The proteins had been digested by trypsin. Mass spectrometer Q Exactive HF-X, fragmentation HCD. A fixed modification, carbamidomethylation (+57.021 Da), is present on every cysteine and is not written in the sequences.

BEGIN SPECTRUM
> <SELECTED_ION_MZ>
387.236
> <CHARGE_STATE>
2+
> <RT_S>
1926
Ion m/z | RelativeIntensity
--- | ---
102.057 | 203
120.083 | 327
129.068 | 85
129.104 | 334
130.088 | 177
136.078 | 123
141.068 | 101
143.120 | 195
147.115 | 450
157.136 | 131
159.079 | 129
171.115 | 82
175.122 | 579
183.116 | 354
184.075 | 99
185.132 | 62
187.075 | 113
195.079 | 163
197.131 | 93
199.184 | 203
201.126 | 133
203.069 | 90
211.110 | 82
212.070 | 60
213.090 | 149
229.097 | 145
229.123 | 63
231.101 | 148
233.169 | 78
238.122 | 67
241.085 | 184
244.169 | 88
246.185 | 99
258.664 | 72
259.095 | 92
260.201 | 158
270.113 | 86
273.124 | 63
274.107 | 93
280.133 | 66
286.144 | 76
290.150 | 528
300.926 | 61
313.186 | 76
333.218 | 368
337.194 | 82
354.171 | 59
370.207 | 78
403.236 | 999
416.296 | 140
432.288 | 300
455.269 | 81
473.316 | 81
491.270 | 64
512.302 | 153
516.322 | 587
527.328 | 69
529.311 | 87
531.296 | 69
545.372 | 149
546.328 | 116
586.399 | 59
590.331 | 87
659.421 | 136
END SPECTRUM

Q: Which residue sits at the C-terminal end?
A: Lysine, K.

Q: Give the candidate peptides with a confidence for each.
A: NNLVSVK (confidence 0.99)

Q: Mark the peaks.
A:
| m/z | ion |
|---|---|
| 147.115 | y1 |
| 333.218 | y3 |
| 129.104 | y1-H2O |
| 432.288 | y4 |
| 130.088 | y1-NH3 |
| 545.372 | y5 |
| 229.097 | b2 |
| 659.421 | y6 |
| 246.185 | y2 |
| 212.070 | b2-NH3 |

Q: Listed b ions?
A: b2.

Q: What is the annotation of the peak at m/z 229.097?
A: m/z 229.097 is b2: the first 2 residues (NN), charge 1+.

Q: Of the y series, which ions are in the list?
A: y1, y2, y3, y4, y5 and y6.

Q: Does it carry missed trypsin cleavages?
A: Missed sites: 0.